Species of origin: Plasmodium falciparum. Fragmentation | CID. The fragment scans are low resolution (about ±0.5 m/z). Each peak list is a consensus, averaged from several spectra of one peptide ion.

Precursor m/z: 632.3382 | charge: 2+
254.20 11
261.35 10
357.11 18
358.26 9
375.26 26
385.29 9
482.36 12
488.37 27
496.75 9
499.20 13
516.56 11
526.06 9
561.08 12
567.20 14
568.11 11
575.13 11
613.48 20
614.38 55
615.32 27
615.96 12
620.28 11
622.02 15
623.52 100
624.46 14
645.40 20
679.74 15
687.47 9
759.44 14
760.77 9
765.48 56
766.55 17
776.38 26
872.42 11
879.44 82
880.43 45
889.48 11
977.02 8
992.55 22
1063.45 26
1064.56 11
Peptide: ISAINYNLNNK (confidence 99%)
Modified residues: none
Molecular formula: C55H90N16O18
Intensity explained: 68%
Backbone bonds with an ion: 7 of 10
Residues whose order the peaks leave open: I1-S2, Y6-N7, N10-K11
Labelled peaks:
254.20 → b3-H2O
261.35 → y2
357.11 → y3-H2O or a4
375.26 → y3
385.29 → b4
482.36 → b5-NH3
488.37 → y4
496.75 → y8^2
499.20 → b5
623.52 → prec-H2O^2
645.40 → b6-NH3
759.44 → b7-NH3
765.48 → y6
766.55 → y6 isotope
776.38 → b7
872.42 → b8-NH3
879.44 → y7
880.43 → y7 isotope
889.48 → b8
992.55 → y8
1063.45 → y9
1064.56 → y9 isotope